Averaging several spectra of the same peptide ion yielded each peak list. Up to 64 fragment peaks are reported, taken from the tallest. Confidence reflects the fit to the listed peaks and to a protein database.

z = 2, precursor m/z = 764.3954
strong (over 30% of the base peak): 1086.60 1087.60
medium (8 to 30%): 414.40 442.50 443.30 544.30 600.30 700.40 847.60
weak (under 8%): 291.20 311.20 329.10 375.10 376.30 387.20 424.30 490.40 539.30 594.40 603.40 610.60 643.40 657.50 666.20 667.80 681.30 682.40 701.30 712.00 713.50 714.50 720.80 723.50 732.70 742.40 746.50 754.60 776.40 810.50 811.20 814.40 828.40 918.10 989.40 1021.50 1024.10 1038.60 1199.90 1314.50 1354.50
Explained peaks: {"375.10": "y3", "490.40": "y4", "603.40": "y5", "700.40": "y6", "847.60": "y7", "989.40": "y9", "1086.60": "y10", "600.30": "y11^2", "657.50": "y12^2", "329.10": "b3", "442.50": "b4", "539.30": "b5", "610.60": "b6", "681.30": "b7", "828.40": "b8", "1038.60": "b10", "311.20": "b3-H2O", "810.50": "b8-H2O", "414.40": "a4", "701.30": "y6 M+1", "1087.60": "y10 M+1"}
Possible identities:
  ITNLPAAM(+15.99)PIDEAR	99%
Molecular formula: C65H110N18O22S; Share of listed intensity explained: 71%; Bonds covered: 10 of 13; Source protein: Midasin (mdn1, O94248); Residues: 4418-4431; Taxon: Schizosaccharomyces pombe; Order taken from the database: I1-T2, E12-R14

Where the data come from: Sampled organism(s): Schizosaccharomyces pombe. The method of fragmentation was CID. Fragment tolerance: 0.5 m/z.